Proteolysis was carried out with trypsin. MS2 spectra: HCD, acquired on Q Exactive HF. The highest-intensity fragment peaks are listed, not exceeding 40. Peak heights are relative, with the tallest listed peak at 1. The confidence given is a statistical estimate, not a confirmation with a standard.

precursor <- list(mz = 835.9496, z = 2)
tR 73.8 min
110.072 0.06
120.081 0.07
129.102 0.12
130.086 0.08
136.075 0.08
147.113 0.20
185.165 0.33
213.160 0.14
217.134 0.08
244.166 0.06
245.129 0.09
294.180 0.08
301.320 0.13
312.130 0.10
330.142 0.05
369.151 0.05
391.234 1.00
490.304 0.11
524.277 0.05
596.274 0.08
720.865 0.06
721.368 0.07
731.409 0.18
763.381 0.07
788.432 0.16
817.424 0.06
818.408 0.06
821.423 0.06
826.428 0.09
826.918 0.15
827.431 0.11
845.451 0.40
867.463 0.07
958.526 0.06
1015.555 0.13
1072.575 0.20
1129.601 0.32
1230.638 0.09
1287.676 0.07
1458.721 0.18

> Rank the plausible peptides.
VLGGGGTGGGLGGPGSVPFK
Confidence: very high

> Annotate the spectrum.
| m/z | ion |
|---|---|
| 120.081 | Imm-F |
| 129.102 | y1-H2O |
| 130.086 | y1-NH3 |
| 147.113 | y1 |
| 185.165 | a2 |
| 213.160 | b2 |
| 217.134 | int PF-CO |
| 245.129 | int PF |
| 294.180 | y2 |
| 391.234 | y3 |
| 490.304 | y4 |
| 524.277 | b7-H2O |
| 720.865 | y18-H2O²⁺ |
| 721.368 | y18-NH3²⁺ |
| 731.409 | y7 |
| 788.432 | y8 |
| 826.428 | b11 |
| 827.431 | p-NH3²⁺ |
| 845.451 | y9 |
| 958.526 | y10 |
| 1015.555 | y11 |
| 1072.575 | y12 |
| 1129.601 | y13 |
| 1230.638 | y14 |
| 1287.676 | y15 |
| 1458.721 | y18 |